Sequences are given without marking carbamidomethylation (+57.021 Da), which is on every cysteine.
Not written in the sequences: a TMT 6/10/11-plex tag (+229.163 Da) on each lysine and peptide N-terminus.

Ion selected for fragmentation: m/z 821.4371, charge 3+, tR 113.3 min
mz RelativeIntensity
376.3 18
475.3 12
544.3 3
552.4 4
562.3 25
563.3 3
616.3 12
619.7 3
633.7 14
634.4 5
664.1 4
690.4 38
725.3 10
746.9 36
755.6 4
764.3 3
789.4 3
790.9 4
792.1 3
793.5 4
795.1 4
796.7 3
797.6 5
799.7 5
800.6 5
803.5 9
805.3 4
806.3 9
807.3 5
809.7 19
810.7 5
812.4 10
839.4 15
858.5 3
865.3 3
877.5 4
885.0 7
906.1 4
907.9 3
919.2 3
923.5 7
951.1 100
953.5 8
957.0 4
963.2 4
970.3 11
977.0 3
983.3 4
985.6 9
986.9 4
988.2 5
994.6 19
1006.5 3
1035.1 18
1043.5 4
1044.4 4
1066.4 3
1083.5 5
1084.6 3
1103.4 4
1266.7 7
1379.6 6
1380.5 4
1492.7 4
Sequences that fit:
#1 SWLPM[Oxidation]GADYIIMNYSVK [99%]
PTMs: oxidation on M5; Explained intensity: 70%; Bonds covered: 10 of 16; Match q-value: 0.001; Observed mass: 2461.289 Da
Fragment annotation:
| m/z | ion |
|---|---|
| 951.1 | b14++ |
| 690.4 | b10++ |
| 746.9 | b11++ |
| 562.3 | y3 |
| 994.6 | b15++ |
| 1035.1 | b16-H2O++ |
| 376.3 | y1 |
| 839.4 | y5 |
| 633.7 | b9++ |
| 475.3 | y2 |
| 616.3 | b3 |
| 970.3 | y6 or b7-H2O |
| 812.4 | b12++ |
| 725.3 | y4 |
| 803.5 | b12-H2O++ |
| 985.6 | b15-H2O++ |
| 953.5 | y6-NH3 |
| 1379.6 | b10 |
| 1083.5 | y7 |
| 552.4 | b8++ |
| 1103.4 | b8 |
| 1380.5 | b10 isotope |
| 1492.7 | b11 |
| 1084.6 | y7 isotope |
| 563.3 | y3 isotope |
| 544.3 | y3-H2O |

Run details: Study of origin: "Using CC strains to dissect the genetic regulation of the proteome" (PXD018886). The sample derives from Mus musculus. Sample conditions: material: liver; strain: Collaborative Cross inbred strains (mixed); mixed: 10 Collaborative Cross mice of both sexes plus pooled reference channel. Digestion protease: trypsin. The measurements used Orbitrap Fusion Lumos as the mass spectrometer and CID for fragmentation. Expect fragment mass errors of up to 0.5 m/z.